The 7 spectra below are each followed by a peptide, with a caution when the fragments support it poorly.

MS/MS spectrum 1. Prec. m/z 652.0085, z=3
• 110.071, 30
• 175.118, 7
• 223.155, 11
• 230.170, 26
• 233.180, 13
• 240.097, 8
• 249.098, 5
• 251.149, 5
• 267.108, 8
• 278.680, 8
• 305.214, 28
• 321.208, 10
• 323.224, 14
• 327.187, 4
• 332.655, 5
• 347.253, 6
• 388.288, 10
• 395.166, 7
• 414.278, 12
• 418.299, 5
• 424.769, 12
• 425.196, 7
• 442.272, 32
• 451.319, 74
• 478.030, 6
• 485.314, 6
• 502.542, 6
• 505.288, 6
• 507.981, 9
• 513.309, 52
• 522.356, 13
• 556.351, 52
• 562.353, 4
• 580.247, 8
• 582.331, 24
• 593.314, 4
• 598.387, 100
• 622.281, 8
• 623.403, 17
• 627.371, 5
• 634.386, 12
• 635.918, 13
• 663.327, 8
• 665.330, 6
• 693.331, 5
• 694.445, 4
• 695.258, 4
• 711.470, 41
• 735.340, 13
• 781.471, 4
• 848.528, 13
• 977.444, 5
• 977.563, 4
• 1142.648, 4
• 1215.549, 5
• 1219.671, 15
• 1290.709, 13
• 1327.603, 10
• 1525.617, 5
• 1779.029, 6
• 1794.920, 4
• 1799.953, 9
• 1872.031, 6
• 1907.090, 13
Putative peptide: [+304.2071]-HAC[+47.9847]ANQEHIFK[+304.2071]
Estimated probability: 40%
Marked peaks: 451.319 (y(1)) | 598.387 (y(2)) | 711.470 (y(3)) | 848.528 (y(4)) | 424.769 (y(4)^2) | 977.563 (y(5)) | 1219.671 (y(7)) | 1290.709 (y(8)) | 442.272 (b(1)) | 513.309 (b(2)) | 332.655 (b(3)^2) | 735.340 (b(4)) | 425.196 (b(5)^2) | 977.444 (b(6)) | 622.281 (b(8)^2) | 694.445 (y(3)-NH3) | 414.278 (a(1)) | 485.314 (a(2)) | 223.155 (int. HI-CO) | 249.098 (int. EH-H2O) | 251.149 (int. HI) | 267.108 (int. EH) | 395.166 (int. QEH) | 110.071 (immonium H) | 305.214 (intact tag)

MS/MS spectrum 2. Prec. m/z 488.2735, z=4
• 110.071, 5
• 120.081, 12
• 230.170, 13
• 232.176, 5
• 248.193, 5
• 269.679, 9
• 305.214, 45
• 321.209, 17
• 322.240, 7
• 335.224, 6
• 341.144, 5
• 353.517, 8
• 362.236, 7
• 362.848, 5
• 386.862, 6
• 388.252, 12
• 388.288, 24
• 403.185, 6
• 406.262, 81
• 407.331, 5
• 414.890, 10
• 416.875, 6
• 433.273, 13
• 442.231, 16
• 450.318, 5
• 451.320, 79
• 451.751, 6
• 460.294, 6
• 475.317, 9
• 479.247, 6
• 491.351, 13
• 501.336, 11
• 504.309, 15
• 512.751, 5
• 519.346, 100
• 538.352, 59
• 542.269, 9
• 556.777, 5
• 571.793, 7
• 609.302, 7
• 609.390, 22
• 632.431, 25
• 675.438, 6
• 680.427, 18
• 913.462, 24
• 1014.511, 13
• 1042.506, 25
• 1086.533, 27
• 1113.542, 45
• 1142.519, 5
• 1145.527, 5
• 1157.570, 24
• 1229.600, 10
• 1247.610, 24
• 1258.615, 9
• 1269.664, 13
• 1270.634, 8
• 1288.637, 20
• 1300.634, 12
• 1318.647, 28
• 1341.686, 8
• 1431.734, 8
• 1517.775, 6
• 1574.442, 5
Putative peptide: [+304.2071]-TLLASEEAIAASK[+304.2071] with a calcium ion in place of two protons (+37.947 Da); the site is not settled
Estimated probability: 90%
Marked peaks: 451.320 (y(1)) | 538.352 (y(2)) | 269.679 (y(2)^2) | 609.390 (y(3)) | 680.427 (y(4)) | 1247.610 (y(9)) | 1318.647 (y(10)) | 1431.734 (y(11)) | 406.262 (b(1)) | 519.346 (b(2)) | 632.431 (b(3)) | 1086.533 (b(7)) | 1157.570 (b(8)) | 1341.686 (b(10)) | 388.252 (y(5)-H2O^2) | 571.793 (y(8)-H2O^2) | 1229.600 (y(9)-H2O) | 1300.634 (y(10)-H2O) | 501.336 (b(2)-H2O) | 491.351 (a(2)) | 305.214 (intact tag)

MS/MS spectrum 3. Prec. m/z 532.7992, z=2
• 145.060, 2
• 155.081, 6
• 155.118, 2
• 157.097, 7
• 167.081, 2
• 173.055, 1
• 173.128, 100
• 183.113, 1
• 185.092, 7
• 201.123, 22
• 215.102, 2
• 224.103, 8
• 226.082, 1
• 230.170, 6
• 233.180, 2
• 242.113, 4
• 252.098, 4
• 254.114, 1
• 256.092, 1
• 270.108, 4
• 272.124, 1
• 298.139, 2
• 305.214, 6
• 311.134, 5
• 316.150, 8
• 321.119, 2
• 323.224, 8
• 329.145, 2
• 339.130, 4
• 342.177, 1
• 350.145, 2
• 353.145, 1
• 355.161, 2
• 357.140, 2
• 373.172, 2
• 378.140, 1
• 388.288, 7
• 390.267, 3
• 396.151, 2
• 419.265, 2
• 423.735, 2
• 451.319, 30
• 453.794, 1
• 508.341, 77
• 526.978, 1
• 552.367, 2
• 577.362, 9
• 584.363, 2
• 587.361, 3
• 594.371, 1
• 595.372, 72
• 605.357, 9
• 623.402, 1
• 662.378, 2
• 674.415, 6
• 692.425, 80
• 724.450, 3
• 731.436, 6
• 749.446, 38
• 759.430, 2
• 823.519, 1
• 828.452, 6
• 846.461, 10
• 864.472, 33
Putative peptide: TVDGPSGK[+304.2071]
Estimated probability: 99%
Marked peaks: 451.319 (y(1)) | 508.341 (y(2)) | 595.372 (y(3)) | 692.425 (y(4)) | 749.446 (y(5)) | 864.472 (y(6)) | 201.123 (b(2)) | 316.150 (b(3)) | 373.172 (b(4)) | 577.362 (y(3)-H2O) | 674.415 (y(4)-H2O) | 731.436 (y(5)-H2O) | 846.461 (y(6)-H2O) | 423.735 (y(6)-H2O^2) | 183.113 (b(2)-H2O) | 298.139 (b(3)-H2O) | 355.161 (b(4)-H2O) | 173.128 (a(2)) | 145.060 (int. SG) | 155.081 (int. GP) | 157.097 (int. PS-CO) | 167.081 (int. PS-H2O) | 173.055 (int. DG) | 185.092 (int. PS) | 215.102 (int. VD) | 224.103 (int. GPS-H2O) | 242.113 (int. GPS) | 270.108 (int. DGP) | 272.124 (int. VDG) | 357.140 (int. DGPS) | 305.214 (intact tag)

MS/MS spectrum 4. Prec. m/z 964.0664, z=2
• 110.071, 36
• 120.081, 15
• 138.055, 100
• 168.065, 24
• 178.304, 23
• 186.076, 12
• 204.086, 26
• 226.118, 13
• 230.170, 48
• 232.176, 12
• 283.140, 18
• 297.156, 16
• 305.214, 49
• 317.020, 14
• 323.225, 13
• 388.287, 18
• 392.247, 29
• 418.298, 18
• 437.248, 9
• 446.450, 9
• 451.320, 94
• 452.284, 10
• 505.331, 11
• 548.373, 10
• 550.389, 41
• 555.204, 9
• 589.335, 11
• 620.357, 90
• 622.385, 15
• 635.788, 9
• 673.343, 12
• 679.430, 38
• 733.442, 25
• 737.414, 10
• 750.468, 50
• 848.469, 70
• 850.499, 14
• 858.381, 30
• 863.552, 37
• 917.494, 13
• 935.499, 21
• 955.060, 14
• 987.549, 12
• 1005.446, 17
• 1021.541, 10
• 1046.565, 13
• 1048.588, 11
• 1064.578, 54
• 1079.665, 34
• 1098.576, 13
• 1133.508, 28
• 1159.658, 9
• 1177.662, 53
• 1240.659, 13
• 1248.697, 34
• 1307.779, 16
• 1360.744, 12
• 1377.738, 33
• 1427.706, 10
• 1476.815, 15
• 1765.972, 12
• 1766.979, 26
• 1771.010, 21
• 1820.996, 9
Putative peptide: [+304.2071]-SLDLDSIISEVK[+304.2071]
Estimated probability: 75%
Marked peaks: 451.320 (y(1)) | 550.389 (y(2)) | 679.430 (y(3)) | 1079.665 (y(7)) | 1307.779 (y(9)) | 392.247 (b(1)) | 505.331 (b(2)) | 620.357 (b(3)) | 733.442 (b(4)) | 848.469 (b(5)) | 935.499 (b(6)) | 1048.588 (b(7)) | 1248.697 (b(9)) | 1377.738 (b(10)) | 1476.815 (b(11)) | 1177.662 (y(8)-NH3) | 589.335 (y(8)-NH3^2) | 917.494 (b(6)-H2O) | 955.060 (parent-H2O^2) | 305.214 (intact tag)

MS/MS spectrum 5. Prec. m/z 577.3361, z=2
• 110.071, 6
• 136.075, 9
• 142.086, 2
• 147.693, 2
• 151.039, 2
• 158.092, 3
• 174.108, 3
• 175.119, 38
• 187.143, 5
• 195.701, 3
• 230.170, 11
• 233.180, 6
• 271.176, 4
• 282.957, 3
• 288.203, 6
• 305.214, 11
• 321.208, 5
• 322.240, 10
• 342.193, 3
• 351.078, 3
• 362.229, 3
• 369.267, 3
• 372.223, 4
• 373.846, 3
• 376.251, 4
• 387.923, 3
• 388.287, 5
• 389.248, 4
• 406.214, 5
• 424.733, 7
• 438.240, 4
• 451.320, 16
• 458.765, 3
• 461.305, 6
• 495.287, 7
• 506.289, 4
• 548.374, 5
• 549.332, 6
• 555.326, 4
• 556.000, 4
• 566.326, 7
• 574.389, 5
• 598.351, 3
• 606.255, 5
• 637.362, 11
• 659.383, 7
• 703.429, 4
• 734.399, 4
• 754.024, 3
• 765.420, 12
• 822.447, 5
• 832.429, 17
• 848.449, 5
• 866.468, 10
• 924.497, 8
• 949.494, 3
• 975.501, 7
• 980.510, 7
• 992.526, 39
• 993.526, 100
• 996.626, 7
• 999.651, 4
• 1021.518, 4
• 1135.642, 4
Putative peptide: [+304.2071]-W[+3.9949]AAQTIR
Estimated probability: 90%
Marked peaks: 175.119 (y(1)) | 288.203 (y(2)) | 389.248 (y(3)) | 659.383 (y(6)) | 495.287 (b(1)) | 566.326 (b(2)) | 637.362 (b(3)) | 765.420 (b(4)) | 866.468 (b(5)) | 158.092 (y(1)-NH3) | 271.176 (y(2)-NH3) | 372.223 (y(3)-NH3) | 848.449 (b(5)-H2O) | 305.214 (intact tag)

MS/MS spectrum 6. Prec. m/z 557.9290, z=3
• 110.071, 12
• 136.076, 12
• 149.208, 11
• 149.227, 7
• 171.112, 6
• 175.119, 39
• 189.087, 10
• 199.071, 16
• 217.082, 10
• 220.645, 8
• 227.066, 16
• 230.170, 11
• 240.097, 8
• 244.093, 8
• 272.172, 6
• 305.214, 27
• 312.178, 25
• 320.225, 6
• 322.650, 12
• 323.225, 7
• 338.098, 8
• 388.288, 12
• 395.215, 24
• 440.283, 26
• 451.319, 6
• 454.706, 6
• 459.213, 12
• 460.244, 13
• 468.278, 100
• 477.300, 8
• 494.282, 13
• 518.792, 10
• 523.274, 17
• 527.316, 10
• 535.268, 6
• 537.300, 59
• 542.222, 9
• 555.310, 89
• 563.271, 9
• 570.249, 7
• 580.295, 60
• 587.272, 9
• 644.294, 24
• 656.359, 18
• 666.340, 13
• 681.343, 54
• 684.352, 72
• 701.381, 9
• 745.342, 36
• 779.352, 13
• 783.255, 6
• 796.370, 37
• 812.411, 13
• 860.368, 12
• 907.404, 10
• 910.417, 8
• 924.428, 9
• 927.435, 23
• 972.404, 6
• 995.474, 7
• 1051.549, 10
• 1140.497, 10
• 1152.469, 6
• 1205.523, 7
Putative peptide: [+304.2071]-YSEQDTGQM[+15.9949]HR
Estimated probability: 99%
Marked peaks: 175.119 (y(1)) | 312.178 (y(2)) | 459.213 (y(3)) | 587.272 (y(4)) | 644.294 (y(5)) | 322.650 (y(5)^2) | 745.342 (y(6)) | 860.368 (y(7)) | 468.278 (b(1)) | 555.310 (b(2)) | 684.352 (b(3)) | 812.411 (b(4)) | 927.435 (b(5)) | 395.215 (y(3)-CH4SO) | 523.274 (y(4)-CH4SO) | 570.249 (y(4)-NH3) | 580.295 (y(5)-CH4SO) | 681.343 (y(6)-CH4SO) | 796.370 (y(7)-CH4SO) | 924.428 (y(8)-CH4SO) | 1140.497 (y(10)-CH4SO) | 537.300 (b(2)-H2O) | 666.340 (b(3)-H2O) | 910.417 (b(5)-NH3) | 440.283 (a(1)) | 527.316 (a(2)) | 656.359 (a(3)) | 189.087 (int. SE-CO) | 199.071 (int. SE-H2O) | 217.082 (int. SE) | 244.093 (int. QD) | 110.071 (immonium H) | 136.076 (immonium Y) | 305.214 (intact tag)

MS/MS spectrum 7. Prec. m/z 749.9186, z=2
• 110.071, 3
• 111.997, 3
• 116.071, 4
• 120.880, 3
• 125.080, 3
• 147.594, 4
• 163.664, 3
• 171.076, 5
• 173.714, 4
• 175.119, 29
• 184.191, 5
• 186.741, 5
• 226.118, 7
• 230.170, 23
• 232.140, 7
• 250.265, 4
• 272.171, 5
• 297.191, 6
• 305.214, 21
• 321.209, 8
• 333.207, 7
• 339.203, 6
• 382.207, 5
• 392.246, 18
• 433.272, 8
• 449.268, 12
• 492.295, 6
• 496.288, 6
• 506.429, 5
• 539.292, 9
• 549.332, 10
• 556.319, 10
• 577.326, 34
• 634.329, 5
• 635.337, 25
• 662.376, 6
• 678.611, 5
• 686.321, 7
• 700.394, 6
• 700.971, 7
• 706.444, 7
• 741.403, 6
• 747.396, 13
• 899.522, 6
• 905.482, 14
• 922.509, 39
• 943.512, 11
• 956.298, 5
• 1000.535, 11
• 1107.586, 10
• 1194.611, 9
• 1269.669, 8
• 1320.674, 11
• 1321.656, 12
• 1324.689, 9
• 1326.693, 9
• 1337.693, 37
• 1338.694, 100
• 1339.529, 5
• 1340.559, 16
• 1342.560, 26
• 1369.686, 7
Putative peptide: [+304.2071]-SGQP[+15.9949]GPVGPAGVR
Estimated probability: 75%
Marked peaks: 175.119 (y(1)) | 556.319 (y(6)) | 922.509 (y(10)) | 1107.586 (y(12)) | 392.246 (b(1)) | 449.268 (b(2)) | 577.326 (b(3)) | 747.396 (b(5)) | 943.512 (b(7)) | 1000.535 (b(8)) | 539.292 (y(6)-NH3) | 905.482 (y(10)-NH3) | 549.332 (a(3)) | 741.403 (parent-NH3^2) | 226.118 (int. GPA) | 305.214 (intact tag)

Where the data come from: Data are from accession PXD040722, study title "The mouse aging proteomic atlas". The sample material stems from Mus musculus. Protein cleavage by trypsin. Instrument: Orbitrap Fusion Lumos.